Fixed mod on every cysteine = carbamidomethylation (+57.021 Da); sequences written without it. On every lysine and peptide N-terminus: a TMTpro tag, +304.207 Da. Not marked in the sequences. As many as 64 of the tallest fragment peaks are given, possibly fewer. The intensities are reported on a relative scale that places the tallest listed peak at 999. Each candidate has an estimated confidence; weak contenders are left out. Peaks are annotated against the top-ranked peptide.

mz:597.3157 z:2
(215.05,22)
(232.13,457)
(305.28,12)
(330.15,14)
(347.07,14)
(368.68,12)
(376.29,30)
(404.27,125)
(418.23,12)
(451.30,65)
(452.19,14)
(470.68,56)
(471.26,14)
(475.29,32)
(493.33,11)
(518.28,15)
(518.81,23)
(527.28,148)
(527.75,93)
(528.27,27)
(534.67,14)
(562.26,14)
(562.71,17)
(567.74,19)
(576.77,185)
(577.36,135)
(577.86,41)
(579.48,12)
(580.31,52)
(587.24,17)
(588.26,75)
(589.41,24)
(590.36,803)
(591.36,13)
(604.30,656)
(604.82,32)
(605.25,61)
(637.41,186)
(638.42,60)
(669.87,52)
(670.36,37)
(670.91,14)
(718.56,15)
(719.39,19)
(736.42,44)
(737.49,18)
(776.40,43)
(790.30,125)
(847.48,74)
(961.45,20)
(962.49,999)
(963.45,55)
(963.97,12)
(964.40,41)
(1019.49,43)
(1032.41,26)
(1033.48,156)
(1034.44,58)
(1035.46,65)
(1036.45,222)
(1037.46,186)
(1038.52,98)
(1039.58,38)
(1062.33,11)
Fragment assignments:
  232.13 y2 +GR
  604.30 y5 +WAD
  790.30 y7 +AD
  404.27 b1 +V
  475.29 b2 +A
  590.36 b3 +D
  776.40 b4 +W
  847.48 b5 +A
  962.49 b6 +D
  1019.49 b7 +G
  215.05 y2-NH3
  376.29 a1
  588.26 prec-H2O²⁺
  591.36 b3 isotope
  963.45 b6 isotope
Match: VADWADGR (99%)
Modifications: only the fixed ones
Formula: C46[13C]7H81N13[15N]2O16
Mass error: +0.6 ppm
Intensity explained: 58%
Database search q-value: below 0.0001

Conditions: organism=Streptomyces formicae. Sample conditions: material: whole-cell biomass; medium: SFM agar; time: 5 days growth. The protease used was trypsin. Which instrument and fragmentation? Orbitrap Eclipse and CID. Fragment m/z values are accurate only to about 0.5.